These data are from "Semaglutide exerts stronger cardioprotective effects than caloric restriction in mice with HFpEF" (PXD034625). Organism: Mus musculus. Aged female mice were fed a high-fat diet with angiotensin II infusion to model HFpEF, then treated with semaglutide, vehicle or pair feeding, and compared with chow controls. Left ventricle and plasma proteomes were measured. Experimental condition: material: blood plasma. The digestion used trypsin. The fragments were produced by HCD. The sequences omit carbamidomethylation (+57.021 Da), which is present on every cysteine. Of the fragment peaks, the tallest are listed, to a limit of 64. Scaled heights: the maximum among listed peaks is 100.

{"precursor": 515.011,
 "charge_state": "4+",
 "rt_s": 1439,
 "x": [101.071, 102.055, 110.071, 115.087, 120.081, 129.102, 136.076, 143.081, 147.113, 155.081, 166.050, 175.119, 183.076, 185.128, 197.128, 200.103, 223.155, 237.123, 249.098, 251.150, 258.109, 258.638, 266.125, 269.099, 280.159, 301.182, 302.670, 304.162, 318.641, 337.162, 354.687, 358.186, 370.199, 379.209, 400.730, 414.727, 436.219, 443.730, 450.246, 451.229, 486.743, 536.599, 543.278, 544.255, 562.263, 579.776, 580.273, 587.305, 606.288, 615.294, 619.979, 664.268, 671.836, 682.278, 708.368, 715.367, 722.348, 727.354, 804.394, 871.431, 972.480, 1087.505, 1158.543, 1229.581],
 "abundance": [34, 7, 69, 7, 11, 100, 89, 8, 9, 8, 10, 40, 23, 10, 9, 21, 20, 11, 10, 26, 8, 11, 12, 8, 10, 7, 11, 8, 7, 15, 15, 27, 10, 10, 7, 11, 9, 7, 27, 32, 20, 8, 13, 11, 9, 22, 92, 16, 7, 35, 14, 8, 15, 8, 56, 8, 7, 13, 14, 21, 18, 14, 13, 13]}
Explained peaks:
y1: 175.119
y2: 304.162
y3: 451.229
y4: 580.273
y5: 708.368
y5 2+: 354.687
y6: 871.431
y6 2+: 436.219
y7: 972.480
y7 2+: 486.743
y8: 1087.505
y8 2+: 544.255
y9: 1158.543
y9 2+: 579.776
y10: 1229.581
y10 2+: 615.294
y11 2+: 671.836
y13 2+: 804.394
y13 3+: 536.599
y15 3+: 619.979
b2: 200.103
b3: 337.162
b4: 450.246
b5: 587.305
b6: 715.367
b6 2+: 358.186
b7 2+: 414.727
b10 2+: 543.278
y4-H2O: 562.263
y10-H2O 2+: 606.288
y12-NH3 2+: 727.354
b2-NH3: 183.076
int(AA-CO): 115.087
int(AA): 143.081
int(LA): 185.128
int(HL-CO): 223.155
int(HL): 251.150
int(AAD): 258.109
int(QH): 266.125
int(QHL): 379.209
imm(Q): 101.071
imm(E): 102.055
imm(H): 110.071
imm(F): 120.081
imm(Y): 136.076
Sequence: AQHLHQLAADTYKEFER
How sure: 99%
Mods: none
Molecular formula: C91H137N27O28
Share of listed intensity explained: 79%
Bonds covered: 15 of 16
Source protein: Somatotropin (Gh1, P06880)
Measured neutral mass: 2056.015 Da
Order not shown by the fragments: A1-Q2